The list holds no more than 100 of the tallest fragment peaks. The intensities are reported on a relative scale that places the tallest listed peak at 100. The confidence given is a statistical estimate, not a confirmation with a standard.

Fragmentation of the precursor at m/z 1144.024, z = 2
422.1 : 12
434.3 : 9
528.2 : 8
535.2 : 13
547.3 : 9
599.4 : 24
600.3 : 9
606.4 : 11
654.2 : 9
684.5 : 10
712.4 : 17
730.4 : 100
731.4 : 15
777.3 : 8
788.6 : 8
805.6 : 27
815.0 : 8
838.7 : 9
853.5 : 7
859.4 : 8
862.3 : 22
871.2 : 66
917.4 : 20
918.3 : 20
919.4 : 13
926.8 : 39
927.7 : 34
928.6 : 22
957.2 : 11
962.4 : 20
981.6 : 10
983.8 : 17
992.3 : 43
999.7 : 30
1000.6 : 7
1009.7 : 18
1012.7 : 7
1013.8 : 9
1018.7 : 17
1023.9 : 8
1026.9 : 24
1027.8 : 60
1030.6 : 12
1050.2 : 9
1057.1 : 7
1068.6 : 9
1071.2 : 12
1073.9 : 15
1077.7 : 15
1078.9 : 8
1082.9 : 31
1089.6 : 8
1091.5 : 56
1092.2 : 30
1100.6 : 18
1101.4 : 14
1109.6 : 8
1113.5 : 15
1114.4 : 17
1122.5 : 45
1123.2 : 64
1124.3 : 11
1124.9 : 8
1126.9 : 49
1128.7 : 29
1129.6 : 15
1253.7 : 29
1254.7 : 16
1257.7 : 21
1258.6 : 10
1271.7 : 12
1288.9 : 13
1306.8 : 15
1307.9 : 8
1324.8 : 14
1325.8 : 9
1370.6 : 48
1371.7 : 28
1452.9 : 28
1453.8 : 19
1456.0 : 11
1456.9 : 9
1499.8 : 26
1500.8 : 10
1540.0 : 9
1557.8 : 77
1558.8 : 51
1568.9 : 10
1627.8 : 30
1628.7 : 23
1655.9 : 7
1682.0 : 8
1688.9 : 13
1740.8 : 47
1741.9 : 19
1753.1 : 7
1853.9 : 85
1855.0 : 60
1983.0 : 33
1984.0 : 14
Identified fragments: {"y4": 434.3, "y5 +I": 547.3, "y7 +QL": 788.6, "y8 +E": 917.4, "y9 +I": 1030.6, "y11 +EE": 1288.9, "y14 +PTA": 1557.8, "y15 +M": 1688.9, "b5": 528.2, "b6 +A": 599.4, "b7 +M": 730.4, "b10 +PTA": 999.7, "b11 +E": 1128.7, "b12 +E": 1257.7, "b13 +I": 1370.6, "b14 +E": 1499.8, "b15 +Q": 1627.8, "b16 +L": 1740.8, "b16 2+": 871.2, "b17 +I": 1853.9, "b18 +E": 1983.0, "b18 2+": 992.3, "b19 2+ +A": 1027.8, "b20 2+ +Q": 1091.5, "y9-H2O": 1012.7, "y11-NH3": 1271.7, "b7-H2O": 712.4, "b10-H2O": 981.6, "b6 iso1": 600.3, "b7 iso1": 731.4, "b10 iso1": 1000.6, "b11 iso1": 1129.6, "b12 iso1": 1258.6, "b13 iso1": 1371.7, "b14 iso1": 1500.8, "y14 iso1": 1558.8, "b15 iso1": 1628.7, "b16 iso1": 1741.9, "b17 iso1": 1855.0, "b18 iso1": 1984.0}
Best hit: HSSSEAMPTAEEIEQLIEAQS, probability 99%
Chemical formula: C94H151N25O39S
Calculated mass: 2286.0322 Da
Share of listed intensity explained: 54%
Backbone bonds with an ion: 14 of 20
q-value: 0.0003
Source protein: 5-dehydro-2-deoxygluconokinase (iolC, P42414)
Organism: Bacillus subtilis
Neutral mass: 2286.033 Da
Order not shown by the fragments: H1-E5, P8-A10

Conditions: Sampled organism(s): Bacillus subtilis subsp. subtilis str. 168. Proteins were subjected to digestion with trypsin. Fragmentation: CID. Fragment tolerance: 0.5 m/z.